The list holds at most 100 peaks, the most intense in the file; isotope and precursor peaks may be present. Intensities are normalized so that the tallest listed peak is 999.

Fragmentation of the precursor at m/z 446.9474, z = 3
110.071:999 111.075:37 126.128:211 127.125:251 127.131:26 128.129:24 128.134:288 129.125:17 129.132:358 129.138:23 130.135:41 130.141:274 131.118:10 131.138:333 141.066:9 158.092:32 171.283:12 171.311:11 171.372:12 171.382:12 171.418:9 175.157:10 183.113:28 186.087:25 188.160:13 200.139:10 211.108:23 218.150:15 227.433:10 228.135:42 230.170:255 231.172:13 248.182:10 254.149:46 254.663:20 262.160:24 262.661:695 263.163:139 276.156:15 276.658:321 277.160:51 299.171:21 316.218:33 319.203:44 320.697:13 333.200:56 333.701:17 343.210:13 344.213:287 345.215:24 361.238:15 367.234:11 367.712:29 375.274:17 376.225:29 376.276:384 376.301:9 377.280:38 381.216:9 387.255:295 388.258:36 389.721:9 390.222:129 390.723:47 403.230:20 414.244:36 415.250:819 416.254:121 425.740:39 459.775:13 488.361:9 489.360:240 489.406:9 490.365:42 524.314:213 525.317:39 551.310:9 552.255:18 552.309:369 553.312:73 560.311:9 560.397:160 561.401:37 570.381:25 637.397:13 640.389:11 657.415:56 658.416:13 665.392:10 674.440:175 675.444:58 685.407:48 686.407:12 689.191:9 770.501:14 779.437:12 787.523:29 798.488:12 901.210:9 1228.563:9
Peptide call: (tmt)-NAHLNALK(tmt) 0.99
Modified residues: a TMT 6/10/11-plex tag on the N-terminus and a TMT 6/10/11-plex tag on K8; Elemental formula: C54[13C]8H105N15[15N]2O15; Calculated mass: 1337.8185 Da; Mass error: +1.4 ppm; Matched intensity: 83%; From protein: Condensin complex subunit 1 (NCAPD2, Q15021); Organism: Homo sapiens; Observed mass: 1337.820 Da; Stretches of unproven order: none
Peak identities:
110.071: immonium H
111.075: immonium H iso1
126.128: tag reporter
127.125: tag reporter
127.131: tag reporter
128.129: tag reporter
128.134: tag reporter
129.125: tag reporter
129.132: tag reporter
129.138: tag reporter
130.135: tag reporter
130.141: tag reporter
131.138: tag reporter
158.092: NA-CO internal
186.087: NA internal
200.139: LN-CO internal
228.135: LN internal
230.170: tag ion
231.172: tag ion iso1
276.658: b3^2
277.160: b3^2 iso1
299.171: LNA internal
316.218: a1
333.200: b4^2
333.701: b4^2 iso1
344.213: b1
345.215: b1 iso1
376.276: y1
377.280: y1 iso1
381.216: b5-H2O^2
387.255: a2
388.258: a2 iso1
390.222: b5^2
390.723: b5^2 iso1
415.250: b2
416.254: b2 iso1
425.740: b6^2
489.360: y2
490.365: y2 iso1
524.314: a3
525.317: a3 iso1
552.309: b3
553.312: b3 iso1
560.397: y3
561.401: y3 iso1
637.397: a4
657.415: y4-NH3
658.416: y4-NH3 iso1
665.392: b4
674.440: y4
675.444: y4 iso1
770.501: y5-NH3
779.437: b5
787.523: y5

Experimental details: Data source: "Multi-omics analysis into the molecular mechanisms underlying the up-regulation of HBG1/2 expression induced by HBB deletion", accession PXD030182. Taxon: Homo sapiens. Recorded for this sample: strain: HUDEP2; material: cells; mixed conditions: wild type and HBB knockout. The peptides result from digestion with trypsin. Instrument: LTQ Orbitrap; fragmentation: HCD.